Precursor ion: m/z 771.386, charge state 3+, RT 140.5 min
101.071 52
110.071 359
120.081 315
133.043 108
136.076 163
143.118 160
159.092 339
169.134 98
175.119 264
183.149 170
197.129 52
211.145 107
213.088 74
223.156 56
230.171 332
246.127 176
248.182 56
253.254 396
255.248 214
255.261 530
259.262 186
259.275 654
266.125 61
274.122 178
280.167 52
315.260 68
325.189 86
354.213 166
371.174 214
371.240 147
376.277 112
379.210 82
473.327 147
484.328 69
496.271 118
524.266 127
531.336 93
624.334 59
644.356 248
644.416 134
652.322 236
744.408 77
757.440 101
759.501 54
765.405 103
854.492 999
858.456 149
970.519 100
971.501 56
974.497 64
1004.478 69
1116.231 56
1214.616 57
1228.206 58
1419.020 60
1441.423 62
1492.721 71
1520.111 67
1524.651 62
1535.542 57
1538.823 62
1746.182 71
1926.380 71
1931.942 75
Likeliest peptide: LC[Carbamidomethyl]LHQLM[Oxidation]WSGTDPIC[Carbamidomethyl]IPVR (prob. 98%)
Molecular formula: C101H162N28O28S3; Monoisotopic mass: 2311.1276 Da; Intensity explained: 42%; Bonds covered: 11 of 18; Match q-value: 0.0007; Taxon: Mytilus galloprovincialis
Annotation: 101.071 (Q immonium), 110.071 (H immonium), 133.043 (C(cam) immonium), 159.092 (W immonium), 175.119 (y1), 246.127 (a2), 274.122 (b2), 354.213 (y3-NH3), 371.174 (internal PIC[Carbamidomethyl]), 371.240 (y3), 379.210 (internal LHQ), 484.328 (y4), 496.271 (a4), 524.266 (b4), 644.356 (y5), 652.322 (b5), 757.440 (y6), 765.405 (b6), 854.492 (y7), 1214.616 (y11)

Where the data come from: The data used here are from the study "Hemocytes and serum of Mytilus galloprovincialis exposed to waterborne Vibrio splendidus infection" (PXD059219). Organism of origin: Mytilus galloprovincialis. Experimental condition: run type: fraction series; material: hemocytes; tmt mix: 5 control and 5 Vibrio splendidus infected pools; fraction: high pH fraction 6. Digestion protease: trypsin. Acquired on LTQ Orbitrap Elite.